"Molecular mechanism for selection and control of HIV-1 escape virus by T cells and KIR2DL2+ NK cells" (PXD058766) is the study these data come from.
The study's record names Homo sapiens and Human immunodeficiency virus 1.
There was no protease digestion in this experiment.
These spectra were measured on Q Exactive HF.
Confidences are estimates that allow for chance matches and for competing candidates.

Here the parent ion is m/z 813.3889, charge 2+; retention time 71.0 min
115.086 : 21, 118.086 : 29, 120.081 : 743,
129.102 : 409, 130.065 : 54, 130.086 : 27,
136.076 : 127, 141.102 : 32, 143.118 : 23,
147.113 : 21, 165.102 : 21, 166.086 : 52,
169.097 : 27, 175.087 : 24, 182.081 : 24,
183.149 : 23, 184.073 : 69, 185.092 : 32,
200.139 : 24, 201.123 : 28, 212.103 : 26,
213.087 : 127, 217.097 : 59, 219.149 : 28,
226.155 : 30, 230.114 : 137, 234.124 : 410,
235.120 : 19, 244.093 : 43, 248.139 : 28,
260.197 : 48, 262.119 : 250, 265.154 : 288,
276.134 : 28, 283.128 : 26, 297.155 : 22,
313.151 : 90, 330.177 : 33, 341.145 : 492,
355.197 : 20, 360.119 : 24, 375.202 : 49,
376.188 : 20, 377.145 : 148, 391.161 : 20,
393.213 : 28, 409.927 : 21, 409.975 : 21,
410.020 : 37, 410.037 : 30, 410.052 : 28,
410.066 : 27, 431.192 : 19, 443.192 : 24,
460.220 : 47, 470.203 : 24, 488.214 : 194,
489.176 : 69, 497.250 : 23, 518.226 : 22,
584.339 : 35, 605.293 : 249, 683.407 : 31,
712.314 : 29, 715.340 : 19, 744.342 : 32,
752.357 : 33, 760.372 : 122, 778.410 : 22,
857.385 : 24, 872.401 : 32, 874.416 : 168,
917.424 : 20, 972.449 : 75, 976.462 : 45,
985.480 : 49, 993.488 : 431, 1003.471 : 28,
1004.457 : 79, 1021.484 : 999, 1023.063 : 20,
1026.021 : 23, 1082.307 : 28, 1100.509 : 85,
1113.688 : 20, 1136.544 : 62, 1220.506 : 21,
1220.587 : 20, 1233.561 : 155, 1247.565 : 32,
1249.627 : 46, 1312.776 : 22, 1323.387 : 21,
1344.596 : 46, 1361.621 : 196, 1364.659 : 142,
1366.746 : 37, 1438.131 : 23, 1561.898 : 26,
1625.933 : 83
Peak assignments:
118.086  y(1) +V
265.154  y(2) +F
393.213  y(3) +Q
605.293  y(5) +PD
752.357  y(6) +F
1136.544  y(9) +NRN
1249.627  y(10) +L
1364.659  y(11) +D
262.119  b(2) +NF
377.145  b(3) +D
760.372  b(6) +LNR
874.416  b(7) +N
1021.484  b(8) +F
1233.561  b(10) +PD
1361.621  b(11) +Q
375.202  y(3)-H2O
376.188  y(3)-NH3
360.119  b(3)-NH3
857.385  b(7)-NH3
1003.471  b(8)-H2O
1004.457  b(8)-NH3
1344.596  b(11)-NH3
234.124  a(2)
993.488  a(8)
185.092  int. PD-CO
213.087  int. PD
244.093  int. DQ
248.139  int. QF-CO
276.134  int. QF
341.145  int. PDQ
391.161  int. DQF
488.214  int. FPDQ
120.081  F immonium
Assignment: NFDLNRNFPDQFV
Reliability: 99%
Molecular formula: C74H104N20O22; Calculated monoisotopic mass: 1624.7634 Da; Mass error: -0.1 ppm; Share of listed intensity explained: 67%; Order not shown by the fragments: N1-F2, N5-R6, P9-D10